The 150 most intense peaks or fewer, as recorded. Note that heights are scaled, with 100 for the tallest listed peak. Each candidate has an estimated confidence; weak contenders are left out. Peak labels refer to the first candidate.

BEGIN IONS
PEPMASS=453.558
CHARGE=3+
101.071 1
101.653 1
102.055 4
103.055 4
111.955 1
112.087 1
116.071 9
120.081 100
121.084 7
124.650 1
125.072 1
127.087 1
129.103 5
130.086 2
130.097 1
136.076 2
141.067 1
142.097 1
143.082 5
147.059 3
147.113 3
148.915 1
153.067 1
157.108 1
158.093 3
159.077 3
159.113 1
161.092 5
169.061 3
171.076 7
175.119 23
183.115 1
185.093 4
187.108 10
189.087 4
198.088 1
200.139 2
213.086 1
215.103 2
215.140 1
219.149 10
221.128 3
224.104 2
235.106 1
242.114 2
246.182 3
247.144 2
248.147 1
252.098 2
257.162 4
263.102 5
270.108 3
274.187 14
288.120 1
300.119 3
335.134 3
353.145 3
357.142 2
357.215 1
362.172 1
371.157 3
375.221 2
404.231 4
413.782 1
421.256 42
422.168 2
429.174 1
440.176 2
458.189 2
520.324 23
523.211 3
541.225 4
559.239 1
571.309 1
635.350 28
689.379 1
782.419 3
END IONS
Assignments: 102.055 Imm-E; 112.087 Imm-R-NH3; 120.081 Imm-F; 121.084 Imm-F iso1; 141.067 internal GT-H2O; 157.108 y(1)-H2O; 158.093 y(1)-NH3; 159.077 internal GT; 161.092 a(2); 171.076 b(2)-H2O; 175.119 y(1); 187.108 internal DV-CO; 189.087 b(2); 215.103 internal DV; 219.149 internal VF-CO; 235.106 internal FD-CO; 247.144 internal VF; 257.162 y(2)-NH3; 263.102 internal FD; 270.108 internal TEG-H2O; 274.187 y(2); 288.120 internal TEG; 300.119 b(3)-H2O; 357.142 b(4)-H2O; 362.172 internal FDV; 404.231 y(3)-NH3; 421.256 y(3); 458.189 b(5)-H2O; 520.324 y(4); 559.239 b(6)-H2O; 635.350 y(5); 782.419 y(6)
Hits:
#1 STEGTTFDVFVR (99%)
PTMs: none
Chemical formula: C60H91N15O21
Calculated monoisotopic mass: 1357.6514 Da
Share of listed intensity explained: 77%
Bond coverage: 7 of 11
From protein: UDP-N-acetylmuramate--L-alanine ligase (murC, P40778)
Position in protein: 237-248
Protein's organism: Bacillus subtilis
Observed mass: 1357.652 Da
Order not fixed by the main ion series: S1-T2, E3-T6

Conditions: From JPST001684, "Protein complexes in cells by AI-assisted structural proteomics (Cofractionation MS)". Sample organism: Bacillus subtilis subsp. subtilis str. 168. Sample conditions: strain: 168. The peptides come from proteins digested with trypsin. Instrument of acquisition: Q Exactive.